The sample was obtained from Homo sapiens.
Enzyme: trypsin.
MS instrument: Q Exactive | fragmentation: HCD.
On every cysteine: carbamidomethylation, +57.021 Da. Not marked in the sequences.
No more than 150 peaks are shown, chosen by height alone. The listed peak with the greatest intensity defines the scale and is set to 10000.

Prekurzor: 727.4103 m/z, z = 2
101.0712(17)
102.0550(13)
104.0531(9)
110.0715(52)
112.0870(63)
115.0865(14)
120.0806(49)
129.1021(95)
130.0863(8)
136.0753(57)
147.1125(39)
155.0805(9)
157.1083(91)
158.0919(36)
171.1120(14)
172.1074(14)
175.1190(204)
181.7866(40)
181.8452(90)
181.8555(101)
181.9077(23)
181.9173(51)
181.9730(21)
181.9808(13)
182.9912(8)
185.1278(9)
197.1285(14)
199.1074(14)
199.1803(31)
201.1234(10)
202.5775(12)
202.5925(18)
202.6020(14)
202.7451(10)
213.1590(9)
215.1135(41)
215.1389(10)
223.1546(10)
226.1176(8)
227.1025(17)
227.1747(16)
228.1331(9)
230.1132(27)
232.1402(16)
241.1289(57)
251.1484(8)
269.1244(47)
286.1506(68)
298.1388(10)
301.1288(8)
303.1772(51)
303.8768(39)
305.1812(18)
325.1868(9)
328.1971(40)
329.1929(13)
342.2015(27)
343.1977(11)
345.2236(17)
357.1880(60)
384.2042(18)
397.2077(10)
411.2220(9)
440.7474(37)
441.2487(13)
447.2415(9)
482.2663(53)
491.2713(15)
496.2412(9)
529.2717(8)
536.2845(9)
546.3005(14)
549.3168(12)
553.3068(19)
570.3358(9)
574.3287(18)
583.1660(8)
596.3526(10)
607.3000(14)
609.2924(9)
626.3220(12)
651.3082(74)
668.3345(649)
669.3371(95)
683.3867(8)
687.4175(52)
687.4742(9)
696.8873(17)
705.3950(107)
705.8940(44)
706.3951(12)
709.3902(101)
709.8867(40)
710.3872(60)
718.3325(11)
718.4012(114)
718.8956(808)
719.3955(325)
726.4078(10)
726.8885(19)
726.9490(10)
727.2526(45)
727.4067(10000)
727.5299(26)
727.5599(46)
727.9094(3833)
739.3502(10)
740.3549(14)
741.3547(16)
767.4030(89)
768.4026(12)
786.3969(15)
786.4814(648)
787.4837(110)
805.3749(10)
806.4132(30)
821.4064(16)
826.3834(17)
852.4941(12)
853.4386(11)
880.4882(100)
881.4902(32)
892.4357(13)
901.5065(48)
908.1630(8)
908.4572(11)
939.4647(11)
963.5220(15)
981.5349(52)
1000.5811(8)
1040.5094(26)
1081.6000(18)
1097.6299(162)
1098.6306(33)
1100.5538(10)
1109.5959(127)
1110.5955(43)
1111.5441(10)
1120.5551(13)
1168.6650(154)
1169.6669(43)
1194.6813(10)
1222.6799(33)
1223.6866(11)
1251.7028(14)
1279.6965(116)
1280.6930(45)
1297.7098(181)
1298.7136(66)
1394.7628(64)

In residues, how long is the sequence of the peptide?
It contains 13 residues.

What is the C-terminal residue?
R, that is, arginine.

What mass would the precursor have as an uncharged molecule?
By the relation M = (m/z − 1.00728) × 2, M is 1452.806 Da.

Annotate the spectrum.
imm(Q) 101.0712, imm(E) 102.0550, imm(R-NH3) 112.0870, y1-H2O 157.1083, y1-NH3 158.0919, internal IG 171.1120, y1 175.1190, internal PV 197.1285, internal VL 213.1590, y2-NH3 215.1135, internal LT 215.1389, internal TQ 230.1132, y2 232.1402, b2-NH3 269.1244, b2 286.1506, internal EAP 298.1388, internal LTQ-H2O 325.1868, y3-NH3 328.1971, a3 329.1929, internal LTQ 343.1977, y3 345.2236, b3 357.1880, b7^2+ 384.2042, internal EAPV 397.2077, internal PVDV 411.2220, b8^2+ 440.7474, b8^2+ M+1 441.2487, b9-H2O^2+ 482.2663, b9^2+ 491.2713, b5-NH3 536.2845, b10-H2O^2+ 546.3005, y10^2+ 549.3168, b5 553.3068, y5 574.3287, b6-NH3 651.3082, b6 668.3345, b6 M+1 669.3371, y6 687.4175, precursor-H2O^2+ 718.4012, precursor-NH3^2+ 718.8956, precursor-NH3^2+ M+1 719.3955, precursor^2+ 727.4067, precursor^2+ M+1 727.9094, b7 767.4030, b7 M+1 768.4026, y7 786.4814, y7 M+1 787.4837, a8 852.4941, b8 880.4882, b8 M+1 881.4902, y8 901.5065, b9-H2O 963.5220, b9 981.5349, y9 1000.5811, a10 1081.6000, y10 1097.6299, y10 M+1 1098.6306, b10 1109.5959, b10 M+1 1110.5955, y11 1168.6650, y11 M+1 1169.6669, a11 1194.6813, b11 1222.6799, b11 M+1 1223.6866, a12 1251.7028, b12 1279.6965, b12 M+1 1280.6930, y12 1297.7098, y12 M+1 1298.7136

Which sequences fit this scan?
{"REAPVDVLTQIGR": "99%"}